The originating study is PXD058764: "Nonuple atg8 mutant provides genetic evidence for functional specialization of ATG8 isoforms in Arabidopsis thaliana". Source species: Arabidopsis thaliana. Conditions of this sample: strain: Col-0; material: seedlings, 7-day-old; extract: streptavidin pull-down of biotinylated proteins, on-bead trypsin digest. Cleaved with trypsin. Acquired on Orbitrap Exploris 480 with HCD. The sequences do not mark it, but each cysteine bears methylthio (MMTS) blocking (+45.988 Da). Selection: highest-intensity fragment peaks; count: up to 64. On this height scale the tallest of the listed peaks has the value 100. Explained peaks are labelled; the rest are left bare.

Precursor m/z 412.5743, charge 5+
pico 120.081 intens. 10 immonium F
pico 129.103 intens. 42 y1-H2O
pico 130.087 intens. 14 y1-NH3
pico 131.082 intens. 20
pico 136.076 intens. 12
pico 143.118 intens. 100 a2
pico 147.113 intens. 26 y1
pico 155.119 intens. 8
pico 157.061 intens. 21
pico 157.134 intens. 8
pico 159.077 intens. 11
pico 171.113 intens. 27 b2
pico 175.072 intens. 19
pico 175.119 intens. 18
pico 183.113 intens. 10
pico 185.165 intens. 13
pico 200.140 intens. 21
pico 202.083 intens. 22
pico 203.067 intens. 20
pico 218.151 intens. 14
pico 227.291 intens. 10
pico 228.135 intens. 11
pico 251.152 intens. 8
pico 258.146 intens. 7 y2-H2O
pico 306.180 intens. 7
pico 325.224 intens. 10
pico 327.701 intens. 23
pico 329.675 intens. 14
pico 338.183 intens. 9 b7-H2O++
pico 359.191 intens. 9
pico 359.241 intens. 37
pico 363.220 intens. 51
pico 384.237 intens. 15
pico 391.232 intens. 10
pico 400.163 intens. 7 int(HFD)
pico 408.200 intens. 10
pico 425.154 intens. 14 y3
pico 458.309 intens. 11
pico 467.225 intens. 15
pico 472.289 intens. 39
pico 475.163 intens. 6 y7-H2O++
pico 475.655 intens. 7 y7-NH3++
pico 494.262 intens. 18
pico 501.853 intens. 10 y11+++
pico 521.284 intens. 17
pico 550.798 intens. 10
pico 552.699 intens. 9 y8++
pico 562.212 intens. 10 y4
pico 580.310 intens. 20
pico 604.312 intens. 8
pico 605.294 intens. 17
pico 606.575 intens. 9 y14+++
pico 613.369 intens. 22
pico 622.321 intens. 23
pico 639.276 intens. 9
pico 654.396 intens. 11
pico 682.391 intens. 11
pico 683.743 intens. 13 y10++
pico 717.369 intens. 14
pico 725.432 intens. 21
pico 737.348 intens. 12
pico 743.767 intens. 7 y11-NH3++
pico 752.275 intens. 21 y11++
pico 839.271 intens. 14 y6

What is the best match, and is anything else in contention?
AVASNLHFDHQCQHCEK
Match probability: 0.99